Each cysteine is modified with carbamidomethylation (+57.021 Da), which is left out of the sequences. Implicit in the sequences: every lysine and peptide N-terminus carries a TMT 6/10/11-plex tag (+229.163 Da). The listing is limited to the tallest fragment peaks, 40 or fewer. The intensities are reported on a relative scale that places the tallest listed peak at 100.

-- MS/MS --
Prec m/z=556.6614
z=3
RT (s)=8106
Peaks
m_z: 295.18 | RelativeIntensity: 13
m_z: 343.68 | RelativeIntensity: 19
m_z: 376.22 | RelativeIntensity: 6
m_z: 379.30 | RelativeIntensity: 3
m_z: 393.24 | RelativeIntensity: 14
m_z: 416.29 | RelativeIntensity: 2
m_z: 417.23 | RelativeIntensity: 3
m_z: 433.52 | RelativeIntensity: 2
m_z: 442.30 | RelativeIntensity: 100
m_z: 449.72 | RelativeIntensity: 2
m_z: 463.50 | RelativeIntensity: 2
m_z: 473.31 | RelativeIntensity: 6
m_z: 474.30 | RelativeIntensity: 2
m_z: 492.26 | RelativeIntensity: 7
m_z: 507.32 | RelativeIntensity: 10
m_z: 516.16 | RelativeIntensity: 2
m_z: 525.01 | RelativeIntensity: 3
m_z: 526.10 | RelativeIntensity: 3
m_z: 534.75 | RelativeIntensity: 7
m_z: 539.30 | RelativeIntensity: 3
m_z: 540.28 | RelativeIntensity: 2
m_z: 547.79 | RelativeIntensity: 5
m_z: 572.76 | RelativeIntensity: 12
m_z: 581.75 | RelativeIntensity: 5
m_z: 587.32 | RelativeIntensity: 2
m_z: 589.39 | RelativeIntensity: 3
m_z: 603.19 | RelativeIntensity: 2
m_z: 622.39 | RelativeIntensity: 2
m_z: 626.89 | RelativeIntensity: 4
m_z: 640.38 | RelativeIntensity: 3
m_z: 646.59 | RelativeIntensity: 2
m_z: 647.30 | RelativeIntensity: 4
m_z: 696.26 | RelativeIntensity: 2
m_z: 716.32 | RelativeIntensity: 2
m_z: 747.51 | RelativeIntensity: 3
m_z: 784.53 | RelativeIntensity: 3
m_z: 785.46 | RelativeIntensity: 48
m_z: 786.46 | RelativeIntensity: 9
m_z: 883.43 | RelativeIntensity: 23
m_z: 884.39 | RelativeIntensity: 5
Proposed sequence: VYPPVPEQLQLR
ID confidence: good, 90%
Chemical formula: C75[13C]4H127N18[15N]O20; Precursor mass error: +0.9 ppm; Backbone bonds with an ion: 6 of 11; Protein match: Zinc finger SWIM domain-containing protein 8 (ZSWIM8, A7E2V4); Location: 96-107; Taxon: Homo sapiens
Matched peaks: [(295.18, "b3^2+"), (343.68, "b4^2+"), (416.29, "y3"), (442.30, "y7^2+"), (492.26, "b2"), (589.39, "b3"), (626.89, "b9^2+"), (640.38, "y5-NH3"), (747.51, "b11^2+"), (785.46, "b5"), (883.43, "y7"), (884.39, "y7 isotope")]

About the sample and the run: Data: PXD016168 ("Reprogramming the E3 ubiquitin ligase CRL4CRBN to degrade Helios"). The sample derives from Homo sapiens. The peptides come from proteins digested with trypsin. The measurements used Orbitrap Fusion Lumos as the mass spectrometer and CID for fragmentation. Fragment m/z values are accurate only to about 0.5.